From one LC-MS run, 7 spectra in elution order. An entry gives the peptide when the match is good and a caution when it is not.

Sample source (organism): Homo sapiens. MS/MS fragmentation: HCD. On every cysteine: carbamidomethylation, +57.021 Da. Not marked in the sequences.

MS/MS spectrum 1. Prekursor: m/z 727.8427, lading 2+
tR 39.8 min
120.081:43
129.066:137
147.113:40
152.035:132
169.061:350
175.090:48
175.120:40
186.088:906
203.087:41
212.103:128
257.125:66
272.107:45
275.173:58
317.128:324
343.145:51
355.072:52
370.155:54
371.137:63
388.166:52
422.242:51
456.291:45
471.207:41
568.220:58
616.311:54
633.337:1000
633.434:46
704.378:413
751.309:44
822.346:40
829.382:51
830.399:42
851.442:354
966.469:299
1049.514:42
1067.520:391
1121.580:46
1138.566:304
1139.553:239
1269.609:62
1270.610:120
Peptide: GQMATDFAPNFQK, near certain
Fragment ions:
120.081: imm(F)
147.113: y1
169.061: b2-17
175.090: internal MA-28
186.088: b2
203.087: internal MA
212.103: internal PN
275.173: y2
317.128: b3
370.155: b4-18
371.137: b4-17
388.166: b4
422.242: y3
471.207: b5-18
616.311: y5-17
633.337: y5
704.378: y6
751.309: b7
822.346: b8
851.442: y7
966.469: y8
1049.514: y9-18
1067.520: y9
1138.566: y10
1269.609: y11

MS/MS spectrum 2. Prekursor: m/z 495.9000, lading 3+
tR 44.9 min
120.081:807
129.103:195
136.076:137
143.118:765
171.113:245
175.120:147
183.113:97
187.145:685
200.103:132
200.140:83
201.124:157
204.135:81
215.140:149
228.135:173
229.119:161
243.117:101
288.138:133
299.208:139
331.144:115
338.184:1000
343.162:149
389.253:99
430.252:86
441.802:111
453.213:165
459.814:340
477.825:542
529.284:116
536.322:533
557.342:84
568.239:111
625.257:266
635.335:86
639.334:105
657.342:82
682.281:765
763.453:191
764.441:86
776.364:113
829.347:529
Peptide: GLGVMAQFGGDDYR, near certain
Fragment ions:
120.081: imm(F)
136.076: imm(Y)
143.118: a2
171.113: b2
175.120: y1
200.103: internal AQ
200.140: a3
228.135: b3
288.138: internal GVM
331.144: internal MAQ
338.184: y2
453.213: y3
529.284: b6
568.239: y4
625.257: y5
639.334: b7-18
657.342: b7
682.281: y6
829.347: y7

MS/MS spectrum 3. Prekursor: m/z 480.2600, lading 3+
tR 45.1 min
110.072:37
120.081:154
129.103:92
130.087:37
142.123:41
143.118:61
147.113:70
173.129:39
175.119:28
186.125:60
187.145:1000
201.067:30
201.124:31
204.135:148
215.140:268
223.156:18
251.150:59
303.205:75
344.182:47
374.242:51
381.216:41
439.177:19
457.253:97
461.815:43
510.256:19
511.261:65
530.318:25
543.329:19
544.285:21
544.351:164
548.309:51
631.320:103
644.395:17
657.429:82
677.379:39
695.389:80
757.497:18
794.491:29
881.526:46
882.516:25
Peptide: (ac)-IECISHIGLAVGK, very likely
Fragment ions:
110.072: imm(H)
129.103: y1-18
130.087: y1-17
147.113: y1
186.125: y2-18
204.135: y2
303.205: y3
374.242: y4
544.351: y6
657.429: y7
794.491: y8
881.526: y9

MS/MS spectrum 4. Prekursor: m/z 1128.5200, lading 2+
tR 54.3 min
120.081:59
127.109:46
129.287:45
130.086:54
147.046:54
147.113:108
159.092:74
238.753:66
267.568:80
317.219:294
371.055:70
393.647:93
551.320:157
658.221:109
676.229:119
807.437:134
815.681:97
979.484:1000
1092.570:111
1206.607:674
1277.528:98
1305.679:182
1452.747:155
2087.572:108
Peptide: SDDDGWQFVNLGDQQSFGIK, near certain
Fragment ions:
120.081: imm(F)
130.086: y1-17
147.113: y1
159.092: imm(W)
317.219: y3
551.320: y5
676.229: b6
807.437: y7
979.484: y9
1092.570: y10
1206.607: y11
1305.679: y12
1452.747: y13

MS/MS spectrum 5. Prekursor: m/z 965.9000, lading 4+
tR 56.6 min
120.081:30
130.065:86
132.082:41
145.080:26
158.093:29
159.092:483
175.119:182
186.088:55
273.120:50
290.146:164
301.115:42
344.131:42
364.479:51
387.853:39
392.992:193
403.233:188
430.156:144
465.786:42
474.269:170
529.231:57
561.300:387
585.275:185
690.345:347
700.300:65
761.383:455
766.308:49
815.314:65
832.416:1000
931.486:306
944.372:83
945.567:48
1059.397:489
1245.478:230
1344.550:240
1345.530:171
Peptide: MVDLQDDEDWVNADEMEEDDFDSNAVAAESALDR via the M+1 peak, likely
Fragment ions:
120.081: imm(F)
158.093: y1-17
159.092: imm(W)
175.119: y1
186.088: internal NA
273.120: y2-17
290.146: y2
301.115: internal NAD
403.233: y3
430.156: internal NADE
474.269: y4
561.300: y5
690.345: y6
761.383: y7
832.416: y8
931.486: y9

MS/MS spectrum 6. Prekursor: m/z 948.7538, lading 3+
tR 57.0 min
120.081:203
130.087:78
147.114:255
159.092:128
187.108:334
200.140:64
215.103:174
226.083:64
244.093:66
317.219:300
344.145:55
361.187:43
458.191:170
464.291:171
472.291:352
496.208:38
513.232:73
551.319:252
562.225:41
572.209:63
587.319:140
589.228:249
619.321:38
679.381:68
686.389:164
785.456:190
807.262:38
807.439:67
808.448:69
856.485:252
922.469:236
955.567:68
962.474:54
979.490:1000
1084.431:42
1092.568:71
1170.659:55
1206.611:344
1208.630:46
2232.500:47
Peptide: DVENMSDDDGWQFVNLGDQQSFGIK, near certain
Fragment ions:
120.081: imm(F)
130.087: y1-17
147.114: y1
159.092: imm(W)
187.108: a2
215.103: b2
226.083: internal EN-18
244.093: internal EN
317.219: y3
344.145: b3
361.187: internal FVN
458.191: b4
464.291: y4
551.319: y5
572.209: b5-17
589.228: b5
679.381: y6
807.439: y7
808.448: y7 iso1
922.469: y8
962.474: y9-17
979.490: y9
1092.568: y10
1206.611: y11

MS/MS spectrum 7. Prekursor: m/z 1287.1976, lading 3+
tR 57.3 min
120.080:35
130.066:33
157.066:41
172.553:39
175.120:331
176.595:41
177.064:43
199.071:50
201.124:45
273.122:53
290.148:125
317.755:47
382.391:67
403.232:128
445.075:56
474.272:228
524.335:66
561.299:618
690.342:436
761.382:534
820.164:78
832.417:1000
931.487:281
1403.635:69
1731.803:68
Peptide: MVDLQDDEDWVNADEMEEDDFDSNAVAAESALDR, very likely
Fragment ions:
120.080: imm(F)
175.120: y1
273.122: y2-17
290.148: y2
403.232: y3
474.272: y4
561.299: y5
690.342: y6
761.382: y7
832.417: y8
931.487: y9